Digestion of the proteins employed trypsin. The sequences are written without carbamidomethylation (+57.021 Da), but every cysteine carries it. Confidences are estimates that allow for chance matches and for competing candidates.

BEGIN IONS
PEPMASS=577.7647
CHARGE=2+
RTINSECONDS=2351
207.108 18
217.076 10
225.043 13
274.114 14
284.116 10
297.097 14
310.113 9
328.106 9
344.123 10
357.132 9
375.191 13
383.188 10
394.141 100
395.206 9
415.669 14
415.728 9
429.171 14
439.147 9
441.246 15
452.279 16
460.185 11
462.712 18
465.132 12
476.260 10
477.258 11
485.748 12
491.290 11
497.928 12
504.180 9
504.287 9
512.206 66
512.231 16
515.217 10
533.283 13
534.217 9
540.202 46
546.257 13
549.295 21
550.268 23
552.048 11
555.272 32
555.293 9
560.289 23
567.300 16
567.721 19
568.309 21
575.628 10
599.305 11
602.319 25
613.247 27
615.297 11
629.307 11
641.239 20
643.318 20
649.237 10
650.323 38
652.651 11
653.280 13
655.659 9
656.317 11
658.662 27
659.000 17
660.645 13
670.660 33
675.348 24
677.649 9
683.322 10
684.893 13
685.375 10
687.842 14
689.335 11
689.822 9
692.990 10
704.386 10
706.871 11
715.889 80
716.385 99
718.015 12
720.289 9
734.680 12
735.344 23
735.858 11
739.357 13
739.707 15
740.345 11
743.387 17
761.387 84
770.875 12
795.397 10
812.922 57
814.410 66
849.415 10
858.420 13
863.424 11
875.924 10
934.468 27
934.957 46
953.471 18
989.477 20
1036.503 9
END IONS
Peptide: GHPALGLDPMM[Oxidation] 0.70 / GHPALGLDPM[Oxidation]M 0.20
Positional isomers that this scan does not fully resolve.
Peaks accounted for (first sequence):
y3	394.14
b8	761.39
b10	989.48
b8-H2O	743.39
y2	297.10
b6	533.28
b5	476.26